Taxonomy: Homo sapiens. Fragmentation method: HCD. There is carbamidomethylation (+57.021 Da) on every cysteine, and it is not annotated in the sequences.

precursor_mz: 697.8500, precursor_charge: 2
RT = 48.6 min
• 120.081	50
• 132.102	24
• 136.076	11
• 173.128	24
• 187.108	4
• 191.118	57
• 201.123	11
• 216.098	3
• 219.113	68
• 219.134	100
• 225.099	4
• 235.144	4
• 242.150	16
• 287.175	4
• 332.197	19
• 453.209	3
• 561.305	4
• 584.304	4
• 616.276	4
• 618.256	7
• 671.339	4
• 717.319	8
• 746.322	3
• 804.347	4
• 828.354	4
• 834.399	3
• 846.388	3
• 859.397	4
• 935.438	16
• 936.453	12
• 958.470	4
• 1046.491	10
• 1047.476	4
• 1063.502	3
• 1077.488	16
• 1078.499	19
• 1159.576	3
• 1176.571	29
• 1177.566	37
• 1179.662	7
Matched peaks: 132.102 y1; 219.134 y2; 584.304 y5; 671.339 y6; 834.399 y7; 935.438 y8; 1063.502 y9; 219.113 b2; 332.197 b3; 561.305 b5; 1077.488 b9; 1176.571 b10; 201.123 y2-18; 1046.491 y9-17; 1159.576 y10-17; 191.118 a2; 187.108 internal VS; 225.099 internal SH; 242.150 internal LQ; 453.209 internal SHEV; 120.081 F immonium; 136.076 Y immonium; 1078.499 b9 iso1; 1177.566 b10 iso1
Suggested sequence: AFLQTYSHEVSL
Match confidence: almost certain, 99%
Observed mass: 1393.685 Da | Stretches of unproven order: A1-F2, H8-E9